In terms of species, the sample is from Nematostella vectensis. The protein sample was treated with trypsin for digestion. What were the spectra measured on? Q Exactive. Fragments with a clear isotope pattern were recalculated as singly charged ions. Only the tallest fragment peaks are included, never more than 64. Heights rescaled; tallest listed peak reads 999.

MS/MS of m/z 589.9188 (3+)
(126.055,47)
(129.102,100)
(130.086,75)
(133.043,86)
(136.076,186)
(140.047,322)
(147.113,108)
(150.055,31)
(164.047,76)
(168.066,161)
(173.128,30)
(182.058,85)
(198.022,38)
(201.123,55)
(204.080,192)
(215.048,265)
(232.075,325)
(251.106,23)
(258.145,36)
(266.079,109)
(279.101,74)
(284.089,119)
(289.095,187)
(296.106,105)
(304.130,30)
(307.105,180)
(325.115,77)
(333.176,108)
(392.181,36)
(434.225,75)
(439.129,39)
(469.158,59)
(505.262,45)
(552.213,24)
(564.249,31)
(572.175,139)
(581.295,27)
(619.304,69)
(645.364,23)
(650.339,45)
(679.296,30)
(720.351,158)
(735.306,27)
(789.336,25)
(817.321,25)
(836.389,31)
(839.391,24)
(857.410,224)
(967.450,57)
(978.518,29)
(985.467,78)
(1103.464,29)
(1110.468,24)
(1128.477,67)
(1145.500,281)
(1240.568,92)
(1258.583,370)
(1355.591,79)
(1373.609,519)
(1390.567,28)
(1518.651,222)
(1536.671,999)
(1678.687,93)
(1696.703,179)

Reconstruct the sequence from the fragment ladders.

The precursor at m/z 589.9188, charge 3+, has a neutral mass of 1766.735 Da.

y ions: C-terminus first, starting mass water plus a proton (19.018):
y1 147.113: +128.095 = K
y 333.176: +186.063 = tentatively W, or A + D, or E + G, order unknown
y 434.225: +101.049 = T
y 505.262: +71.037 = A
y 619.304: +114.042 = N
y 720.351: +101.047 = T
y 857.410: +137.059 = H
y 985.467: +128.057 = Q
y 1145.500: +160.033 = C(+57.02)
y 1258.583: +113.083 = L/I
y 1373.609: +115.026 = D
y 1536.671: +163.062 = Y
y 1696.703: +160.032 = C(+57.02)
End of the y ladder to MH+: 71.04 = A

Combined: AC(cam)YDLC(cam)QHTNAT[gap 186.063]K. These steps give only the mass of each gap. L stands for leucine or isoleucine, which have the same mass.

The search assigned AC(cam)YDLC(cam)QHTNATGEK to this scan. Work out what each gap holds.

GE accounts for the 186.063 gap (calc. 186.064).
Peptide mass: 1766.735 Da (calculated).

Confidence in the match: 99%
Labelled peaks: 129.102: y1-H2O | 130.086: y1-NH3 | 133.043: imm. C(cam) | 136.076: imm. Y | 147.113: y1 | 204.080: a2 | 232.075: b2 | 258.145: y2-H2O | 289.095: int. C(cam)Q | 333.176: y3 | 392.181: int. YDL | 434.225: y4 | 439.129: int. C(cam)YD | 505.262: y5 | 552.213: int. C(cam)YDL | 564.249: y10-H2O²⁺ | 619.304: y6 | 720.351: y7 | 857.410: y8 | 967.450: y9-H2O | 985.467: y9 | 1128.477: y10-NH3 | 1145.500: y10 | 1240.568: y11-H2O | 1258.583: y11 | 1355.591: y12-H2O | 1373.609: y12 | 1518.651: y13-H2O | 1536.671: y13 | 1678.687: y14-H2O | 1696.703: y14